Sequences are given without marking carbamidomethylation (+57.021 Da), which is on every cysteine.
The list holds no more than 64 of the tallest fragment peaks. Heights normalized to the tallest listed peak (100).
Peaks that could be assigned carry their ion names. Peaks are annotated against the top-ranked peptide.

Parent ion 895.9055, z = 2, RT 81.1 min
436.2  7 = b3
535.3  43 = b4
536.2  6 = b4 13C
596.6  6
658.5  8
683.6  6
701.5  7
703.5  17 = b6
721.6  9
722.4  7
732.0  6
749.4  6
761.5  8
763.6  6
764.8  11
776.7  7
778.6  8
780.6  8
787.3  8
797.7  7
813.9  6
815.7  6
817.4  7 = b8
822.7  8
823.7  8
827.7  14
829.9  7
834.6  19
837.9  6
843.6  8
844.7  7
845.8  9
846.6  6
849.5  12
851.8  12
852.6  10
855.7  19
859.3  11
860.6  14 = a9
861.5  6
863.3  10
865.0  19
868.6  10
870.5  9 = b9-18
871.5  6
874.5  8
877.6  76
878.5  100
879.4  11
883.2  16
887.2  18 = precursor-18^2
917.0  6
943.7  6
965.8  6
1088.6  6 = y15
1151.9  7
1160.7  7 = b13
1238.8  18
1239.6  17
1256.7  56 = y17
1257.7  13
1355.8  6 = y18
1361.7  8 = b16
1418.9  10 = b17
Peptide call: FCQVPAGGAGGGTGGSGPGLS
Probability: 65%

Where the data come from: The sample material stems from Homo sapiens. The sample: material: carotid atherosclerotic plaque tissue; clinical group: carotid atherosclerosis; method: SDS-PAGE in-gel tryptic digest, label-free LC-MS/MS; fraction: gel band 22. Peptides were generated by digestion with trypsin. Fragmentation | CID. Low-resolution MS/MS; allow 0.5 m/z on fragment masses.